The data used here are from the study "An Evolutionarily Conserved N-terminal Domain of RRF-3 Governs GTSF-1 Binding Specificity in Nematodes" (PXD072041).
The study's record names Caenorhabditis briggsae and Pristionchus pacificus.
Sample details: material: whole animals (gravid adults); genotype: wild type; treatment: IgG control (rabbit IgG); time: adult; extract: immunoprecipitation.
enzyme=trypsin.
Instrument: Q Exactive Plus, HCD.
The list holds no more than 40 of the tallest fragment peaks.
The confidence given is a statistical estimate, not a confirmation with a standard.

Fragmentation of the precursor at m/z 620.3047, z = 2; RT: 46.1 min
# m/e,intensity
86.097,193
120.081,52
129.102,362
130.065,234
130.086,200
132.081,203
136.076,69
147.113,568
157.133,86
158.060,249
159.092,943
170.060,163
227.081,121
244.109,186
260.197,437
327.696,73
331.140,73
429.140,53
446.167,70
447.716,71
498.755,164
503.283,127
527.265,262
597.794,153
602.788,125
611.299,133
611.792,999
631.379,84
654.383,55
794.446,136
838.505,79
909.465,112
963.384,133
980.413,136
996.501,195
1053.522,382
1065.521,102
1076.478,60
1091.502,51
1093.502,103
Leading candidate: WGSDYKNELK
ID confidence: near certain, 99%
Alternative assignments: none close
Mods: none; Formula: C56H82N14O18; Monoisotopic mass: 1238.5932 Da; Matched intensity: 77%; Bond coverage: 8 of 9; Stretches of unproven order: N7-E8
Explained peaks:
precursor-NH3²⁺ 611.792
imm(W) 159.092
y1 147.113
y2 260.197
y9 1053.522
y1-H2O 129.102
y9²⁺ 527.265
y1-NH3 130.086
y8 996.501
imm(L/I) 86.097
b2 244.109
y8²⁺ 498.755
b8 980.413
y6 794.446
precursor-H2O²⁺ 611.299
b8-NH3 963.384
y4 503.283
y7 909.465
b9 1093.502
y5 631.379
b3 331.140
b4 446.167
imm(Y) 136.076
b9-NH3 1076.478